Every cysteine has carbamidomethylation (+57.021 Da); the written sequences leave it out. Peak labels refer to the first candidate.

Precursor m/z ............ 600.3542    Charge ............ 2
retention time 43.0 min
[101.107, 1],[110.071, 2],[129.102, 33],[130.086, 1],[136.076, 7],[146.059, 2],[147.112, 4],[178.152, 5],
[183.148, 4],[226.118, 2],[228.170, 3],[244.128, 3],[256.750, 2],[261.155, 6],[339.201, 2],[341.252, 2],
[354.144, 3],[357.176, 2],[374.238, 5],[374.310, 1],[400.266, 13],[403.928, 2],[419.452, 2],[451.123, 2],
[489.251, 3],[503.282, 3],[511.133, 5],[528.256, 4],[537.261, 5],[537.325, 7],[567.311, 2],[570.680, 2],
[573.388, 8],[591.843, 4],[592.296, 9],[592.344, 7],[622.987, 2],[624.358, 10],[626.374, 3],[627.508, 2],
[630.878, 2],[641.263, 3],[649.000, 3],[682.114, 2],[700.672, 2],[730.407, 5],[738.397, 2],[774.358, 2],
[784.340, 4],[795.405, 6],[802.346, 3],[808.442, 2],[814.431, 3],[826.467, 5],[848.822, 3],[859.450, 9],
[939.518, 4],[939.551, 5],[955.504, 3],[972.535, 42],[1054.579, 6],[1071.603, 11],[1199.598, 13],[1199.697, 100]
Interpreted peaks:
147.11,y1
261.16,y2
374.24,y3
503.28,y4
730.41,y6
859.45,y7
972.54,y8
1071.60,y9
228.17,b2
341.25,b3
826.47,b7
939.55,b8
129.10,y1-18
130.09,y1-17
244.13,y2-17
955.50,y8-17
1054.58,y9-17
567.31,b5-17
101.11,a1
591.84,precursor-17^2+
1199.70,precursor
357.18,int. LEN
Proposed peptide: KVLENIELNK - 0.99
Protein match: Eukaryotic translation initiation factor 3 subunit L (EIF3L, Q9Y262); Species: Homo sapiens; Precursor neutral mass: 1198.694 Da

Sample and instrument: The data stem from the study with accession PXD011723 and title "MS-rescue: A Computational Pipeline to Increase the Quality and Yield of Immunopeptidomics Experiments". The sample originates from Homo sapiens. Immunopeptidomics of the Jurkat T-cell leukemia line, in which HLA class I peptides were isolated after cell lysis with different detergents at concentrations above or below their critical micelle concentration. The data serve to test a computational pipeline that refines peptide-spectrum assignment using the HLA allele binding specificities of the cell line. Enzyme field: none; sample not digested. Spectra were acquired on Orbitrap Fusion Lumos.